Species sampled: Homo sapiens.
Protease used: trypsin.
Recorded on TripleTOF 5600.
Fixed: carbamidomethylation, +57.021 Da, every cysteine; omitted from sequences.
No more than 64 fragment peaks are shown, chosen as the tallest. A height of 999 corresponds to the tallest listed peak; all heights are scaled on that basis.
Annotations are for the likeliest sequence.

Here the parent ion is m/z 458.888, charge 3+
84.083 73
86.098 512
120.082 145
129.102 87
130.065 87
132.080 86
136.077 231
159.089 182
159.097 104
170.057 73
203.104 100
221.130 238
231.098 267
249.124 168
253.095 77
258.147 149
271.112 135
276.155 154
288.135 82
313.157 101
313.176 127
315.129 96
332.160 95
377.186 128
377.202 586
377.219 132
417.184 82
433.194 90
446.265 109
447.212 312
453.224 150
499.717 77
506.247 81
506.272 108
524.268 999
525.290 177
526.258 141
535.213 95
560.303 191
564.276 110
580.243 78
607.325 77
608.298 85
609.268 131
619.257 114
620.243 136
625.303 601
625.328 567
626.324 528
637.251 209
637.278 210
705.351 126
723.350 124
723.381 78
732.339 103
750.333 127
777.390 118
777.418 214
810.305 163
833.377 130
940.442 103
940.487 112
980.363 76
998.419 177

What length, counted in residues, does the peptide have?
Peptide length = 11 residues.

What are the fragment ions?
524.268 → y4
377.202 → y3
625.328 → y5
86.098 → imm. L/I
231.098 → internal TE
136.077 → imm. Y
777.418 → y7-H2O
637.251 → b5
159.089 → imm. W
249.124 → internal TF
276.155 → y2
453.224 → precursor-NH3 3+
258.147 → y2-H2O
120.082 → imm. F
609.268 → a5
833.377 → b7-H2O
750.333 → b6
619.257 → b5-H2O
940.487 → y8-H2O
732.339 → b6-H2O
313.157 → y5 2+
203.104 → internal TE-CO
129.102 → y1-H2O
608.298 → y5-NH3
417.184 → b3
288.135 → b2
580.243 → b4

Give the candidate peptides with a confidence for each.
WTEYGLTFTEK
Match confidence: near certain, 99%
Alternatives: nothing close

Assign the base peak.
For m/z 524.268, the assignment is y4: the last 4 residues (FTEK), charge 1+.

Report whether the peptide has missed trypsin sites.
There are none.

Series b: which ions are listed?
b2, b3, b4, b5 and b6.

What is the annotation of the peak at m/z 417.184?
Assignment for m/z 417.184: b3, i.e. the first 3 residues (WTE), charge 1+.